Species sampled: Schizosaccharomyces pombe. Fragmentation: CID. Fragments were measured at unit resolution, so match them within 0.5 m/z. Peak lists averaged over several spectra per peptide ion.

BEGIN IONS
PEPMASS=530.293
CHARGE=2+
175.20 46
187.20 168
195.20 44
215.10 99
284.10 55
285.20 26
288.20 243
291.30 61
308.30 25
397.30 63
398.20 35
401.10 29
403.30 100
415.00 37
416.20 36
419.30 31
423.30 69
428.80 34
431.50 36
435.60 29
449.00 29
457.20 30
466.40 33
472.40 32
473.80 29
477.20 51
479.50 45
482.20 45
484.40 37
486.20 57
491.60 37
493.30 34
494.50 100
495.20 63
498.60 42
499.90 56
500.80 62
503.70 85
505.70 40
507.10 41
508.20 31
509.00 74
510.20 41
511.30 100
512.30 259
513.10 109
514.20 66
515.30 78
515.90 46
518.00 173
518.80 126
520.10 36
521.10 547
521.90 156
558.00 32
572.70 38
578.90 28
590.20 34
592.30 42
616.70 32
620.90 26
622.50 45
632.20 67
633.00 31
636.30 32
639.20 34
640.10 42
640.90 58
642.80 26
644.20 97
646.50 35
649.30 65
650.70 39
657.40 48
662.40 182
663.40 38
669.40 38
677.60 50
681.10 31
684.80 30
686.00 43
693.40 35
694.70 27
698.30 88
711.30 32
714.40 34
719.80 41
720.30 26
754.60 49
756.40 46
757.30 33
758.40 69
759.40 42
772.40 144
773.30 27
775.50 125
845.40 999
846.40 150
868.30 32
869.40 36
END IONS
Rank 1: TISNIQDIR
Confidence: almost certain
Modified residues: none
Theoretical neutral mass: 1058.5720 Da
Bonds covered: 5 of 8
Source protein: Kinetochore protein spc24 (spc24, Q9UST6)
Position in protein: 24-32
Ions assigned: {"y1": 175.20, "a2": 187.20, "b2": 215.10, "b3-H2O": 284.10, "y2": 288.20, "y3": 403.30, "b5-H2O": 511.30, "b5-NH3": 512.30, "precursor-H2O++": 521.10, "b6": 657.40, "y6": 758.40, "y6 isotope": 759.40, "b7": 772.40, "b7 isotope": 773.30, "y7": 845.40, "y7 isotope": 846.40}